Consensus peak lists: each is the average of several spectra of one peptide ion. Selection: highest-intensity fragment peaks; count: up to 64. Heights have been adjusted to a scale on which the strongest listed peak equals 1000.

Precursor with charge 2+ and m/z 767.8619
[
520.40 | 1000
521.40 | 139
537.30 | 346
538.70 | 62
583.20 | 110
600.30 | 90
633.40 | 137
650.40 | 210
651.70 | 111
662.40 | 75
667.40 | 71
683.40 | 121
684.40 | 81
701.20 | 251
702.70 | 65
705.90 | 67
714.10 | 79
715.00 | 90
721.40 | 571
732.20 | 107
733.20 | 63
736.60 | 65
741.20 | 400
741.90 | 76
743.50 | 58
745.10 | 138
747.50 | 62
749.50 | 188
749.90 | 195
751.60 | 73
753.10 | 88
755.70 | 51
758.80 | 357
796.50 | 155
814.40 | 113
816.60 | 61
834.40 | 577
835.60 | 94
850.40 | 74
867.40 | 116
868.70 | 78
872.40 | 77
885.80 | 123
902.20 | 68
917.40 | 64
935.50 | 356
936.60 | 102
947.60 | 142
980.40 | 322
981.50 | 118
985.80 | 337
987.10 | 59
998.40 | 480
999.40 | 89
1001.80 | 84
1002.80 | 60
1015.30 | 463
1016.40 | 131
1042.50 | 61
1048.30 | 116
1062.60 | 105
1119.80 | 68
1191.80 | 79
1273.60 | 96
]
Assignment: NGDEALTIAIC[Carbamidomethyl]DSR
Estimated probability: 0.99
Modified residues: carbamidomethylation on C11
Theoretical neutral mass: 1533.7093 Da
Intensity explained: 44%
Protein: Phosphatidylinositol 4-kinase stt4 (stt4, Q9USR3)
Residues the ladder does not order: N1-E4, A5-L6, C11-D12, S13-R14
Explained peaks:
537.30 y4
583.20 b6-NH3
600.30 b6
633.40 y5-NH3
650.40 y5
683.40 b7-H2O
701.20 b7
721.40 y6
758.80 p-H2O++
796.50 b8-H2O
814.40 b8
816.60 y7-H2O
834.40 y7
835.60 y7 13C
867.40 b9-H2O
917.40 y8-H2O
935.50 y8
936.60 y8 13C
998.40 b10
999.40 b10 13C
1119.80 y10
1273.60 b12

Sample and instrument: Sample from Schizosaccharomyces pombe. MS/MS fragmentation: CID. Fragment masses are of low resolution, good to about 0.5 m/z.